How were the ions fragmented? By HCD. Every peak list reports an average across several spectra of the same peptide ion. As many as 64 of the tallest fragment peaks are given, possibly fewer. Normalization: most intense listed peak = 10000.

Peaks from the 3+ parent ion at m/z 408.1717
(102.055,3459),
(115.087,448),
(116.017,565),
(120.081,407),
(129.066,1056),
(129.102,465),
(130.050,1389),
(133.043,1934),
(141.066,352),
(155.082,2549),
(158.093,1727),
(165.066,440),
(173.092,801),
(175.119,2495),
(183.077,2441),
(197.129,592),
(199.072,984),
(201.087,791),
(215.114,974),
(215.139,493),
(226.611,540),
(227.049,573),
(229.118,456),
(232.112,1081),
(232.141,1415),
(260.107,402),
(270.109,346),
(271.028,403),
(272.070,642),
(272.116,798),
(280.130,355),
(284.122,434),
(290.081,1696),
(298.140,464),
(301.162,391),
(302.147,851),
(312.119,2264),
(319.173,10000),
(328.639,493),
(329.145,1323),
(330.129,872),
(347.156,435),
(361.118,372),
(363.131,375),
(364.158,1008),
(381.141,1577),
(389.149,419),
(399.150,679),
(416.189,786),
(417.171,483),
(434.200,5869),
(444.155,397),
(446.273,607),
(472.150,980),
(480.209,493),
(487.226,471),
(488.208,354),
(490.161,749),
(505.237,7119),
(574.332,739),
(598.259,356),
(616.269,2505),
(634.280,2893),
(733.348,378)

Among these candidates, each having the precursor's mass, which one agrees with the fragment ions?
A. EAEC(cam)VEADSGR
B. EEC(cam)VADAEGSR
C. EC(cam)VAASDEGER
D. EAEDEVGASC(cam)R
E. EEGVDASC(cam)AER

Pick A, EAEC(cam)VEADSGR.

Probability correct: 99%
Ion assignments: 102.055 [a1]; 133.043 [imm C(cam)]; 158.093 [y1-NH3]; 173.092 [a2]; 175.119 [y1]; 183.077 [b2-H2O]; 201.087 [b2]; 215.114 [y2-NH3]; 229.118 [int(VE)]; 232.112 [int(C(cam)V-CO)]; 232.141 [y2]; 260.107 [int(C(cam)V)]; 272.070 [int(EC(cam)-H2O)]; 290.081 [int(EC(cam))]; 301.162 [y3-H2O]; 302.147 [y3-NH3]; 312.119 [b3-H2O]; 319.173 [y3]; 330.129 [b3]; 361.118 [int(AEC(cam))]; 389.149 [int(EC(cam)V)]; 416.189 [y4-H2O]; 417.171 [y4-NH3]; 434.200 [y4]; 472.150 [b4-H2O]; 487.226 [y5-H2O]; 488.208 [y5-NH3]; 490.161 [b4]; 505.237 [y5]; 616.269 [y6-H2O]; 634.280 [y6]; 733.348 [y7]